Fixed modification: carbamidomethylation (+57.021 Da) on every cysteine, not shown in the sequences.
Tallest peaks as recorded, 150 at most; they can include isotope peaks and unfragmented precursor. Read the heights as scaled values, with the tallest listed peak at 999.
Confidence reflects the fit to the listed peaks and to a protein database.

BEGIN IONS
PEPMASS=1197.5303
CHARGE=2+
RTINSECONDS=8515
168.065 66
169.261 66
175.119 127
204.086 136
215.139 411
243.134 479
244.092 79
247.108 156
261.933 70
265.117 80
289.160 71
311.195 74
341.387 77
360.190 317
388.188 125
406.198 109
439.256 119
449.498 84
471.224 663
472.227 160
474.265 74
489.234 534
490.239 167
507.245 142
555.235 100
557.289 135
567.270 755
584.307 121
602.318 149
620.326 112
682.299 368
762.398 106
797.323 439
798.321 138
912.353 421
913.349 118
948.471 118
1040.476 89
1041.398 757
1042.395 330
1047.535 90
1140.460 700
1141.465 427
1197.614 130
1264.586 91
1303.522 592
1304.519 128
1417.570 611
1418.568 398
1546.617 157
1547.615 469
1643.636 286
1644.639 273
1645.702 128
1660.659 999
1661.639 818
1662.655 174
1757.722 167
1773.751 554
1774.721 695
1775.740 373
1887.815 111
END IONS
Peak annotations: y1 at 175.119, a2 at 215.139, b2 at 243.134, internal EN at 244.092, internal YT-H2O at 247.108, internal YT at 265.117, b3-H2O at 388.188, b3 at 406.198, b4-H2O at 489.234, b4-H2O isotope at 490.239, b4 at 507.245, y4 at 567.270, b5-H2O at 602.318, b5 at 620.326, y5 at 682.299, y6 at 797.323, y6 isotope at 798.321, y7 at 912.353, y7 isotope at 913.349, y8 at 1041.398, y8 isotope at 1042.395, y9 at 1140.460, y9 isotope at 1141.465, y10 at 1303.522, y10 isotope at 1304.519, y11 at 1417.570, y11 isotope at 1418.568, y12 at 1546.617, y13-H2O at 1643.636, y13-H2O isotope at 1644.639, y13 at 1661.639, y13 isotope at 1662.655, y14 at 1774.721, y15 at 1887.815
Candidate: ELYTLLN(+0.98)ENYVEDDDNMFR - 50%; else ELYTLLNENYVEDDDNMFR selected as M+1 - 40%
Deamidation and a 13C precursor both add about 1 Da.
Measured neutral mass: 2393.046 Da

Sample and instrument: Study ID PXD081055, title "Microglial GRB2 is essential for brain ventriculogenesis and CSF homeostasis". Sample: Mus musculus. Whole brain lysed in RIPA, reduced, alkylated, chloroform/methanol precipitated, LysC/trypsin digested, C18 desalted; nanoLC (nanoACQUITY C18, 180 min gradient) on Q Exactive Plus, data-dependent top-20 HCD, label-free quantification. The peptides result from digestion with trypsin. The instrument in this experiment was Q Exactive Plus; ions were fragmented by HCD.